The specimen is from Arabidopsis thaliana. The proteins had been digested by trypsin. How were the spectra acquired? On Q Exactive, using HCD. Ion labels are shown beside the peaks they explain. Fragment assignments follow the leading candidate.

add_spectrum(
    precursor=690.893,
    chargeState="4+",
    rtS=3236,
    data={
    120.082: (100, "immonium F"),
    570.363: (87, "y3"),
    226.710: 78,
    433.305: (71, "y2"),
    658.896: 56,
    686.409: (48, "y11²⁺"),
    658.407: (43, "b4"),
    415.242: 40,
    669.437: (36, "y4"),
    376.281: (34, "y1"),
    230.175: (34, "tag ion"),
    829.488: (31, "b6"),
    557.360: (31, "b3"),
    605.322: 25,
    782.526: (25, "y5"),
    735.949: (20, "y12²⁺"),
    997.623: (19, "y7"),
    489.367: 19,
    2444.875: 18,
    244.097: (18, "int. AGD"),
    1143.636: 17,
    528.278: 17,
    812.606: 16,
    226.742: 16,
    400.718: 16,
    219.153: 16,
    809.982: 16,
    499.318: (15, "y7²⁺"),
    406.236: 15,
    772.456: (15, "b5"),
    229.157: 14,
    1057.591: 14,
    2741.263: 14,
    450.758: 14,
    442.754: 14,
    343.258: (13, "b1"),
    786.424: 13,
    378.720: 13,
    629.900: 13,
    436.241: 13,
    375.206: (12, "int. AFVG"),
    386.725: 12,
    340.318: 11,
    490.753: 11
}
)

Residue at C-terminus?
Lysine, K.

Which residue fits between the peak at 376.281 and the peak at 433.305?
The residue matching the gap of 57.024 is glycine (G), residue mass 57.021.

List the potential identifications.
[TMT6plex]-LVDTNGAGDAFVGGFLSQLVHGK[TMT6plex]
Certainty: 99%

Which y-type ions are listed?
y1, y2, y3, y4, y5, y7, y11 and y12.

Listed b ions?
b1, b3, b4, b5 and b6.